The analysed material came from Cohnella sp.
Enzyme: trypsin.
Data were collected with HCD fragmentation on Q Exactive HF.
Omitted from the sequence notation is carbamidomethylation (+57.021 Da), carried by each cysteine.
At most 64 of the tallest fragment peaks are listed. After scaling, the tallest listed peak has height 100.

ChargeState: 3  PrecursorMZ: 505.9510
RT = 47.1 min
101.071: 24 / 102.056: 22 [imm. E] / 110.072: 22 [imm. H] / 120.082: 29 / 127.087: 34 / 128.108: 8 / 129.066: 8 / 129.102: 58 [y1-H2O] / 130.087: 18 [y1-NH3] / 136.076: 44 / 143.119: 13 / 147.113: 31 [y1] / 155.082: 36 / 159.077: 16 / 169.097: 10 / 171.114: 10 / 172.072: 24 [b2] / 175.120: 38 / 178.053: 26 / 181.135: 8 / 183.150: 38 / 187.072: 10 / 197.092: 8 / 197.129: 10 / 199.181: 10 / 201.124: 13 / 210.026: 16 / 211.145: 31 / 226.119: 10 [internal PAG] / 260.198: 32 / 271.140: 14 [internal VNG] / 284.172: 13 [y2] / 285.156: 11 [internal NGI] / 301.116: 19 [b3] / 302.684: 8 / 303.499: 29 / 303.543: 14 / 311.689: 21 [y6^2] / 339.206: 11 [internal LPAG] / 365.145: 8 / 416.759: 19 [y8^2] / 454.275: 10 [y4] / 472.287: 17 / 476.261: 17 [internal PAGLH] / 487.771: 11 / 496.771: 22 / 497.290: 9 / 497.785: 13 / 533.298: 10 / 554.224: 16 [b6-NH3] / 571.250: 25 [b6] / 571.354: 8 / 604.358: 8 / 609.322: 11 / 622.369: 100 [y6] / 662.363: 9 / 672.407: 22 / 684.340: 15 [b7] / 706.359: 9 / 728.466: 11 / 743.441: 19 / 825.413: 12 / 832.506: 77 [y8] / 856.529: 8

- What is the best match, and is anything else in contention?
  * NGEVNGIPLPAGLHK (firm, 99%)

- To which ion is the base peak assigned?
  m/z 622.369 is assigned as y6, that is, the last 6 residues (PAGLHK), charge 1+.

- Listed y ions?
  y1, y2, y4, y6 and y8.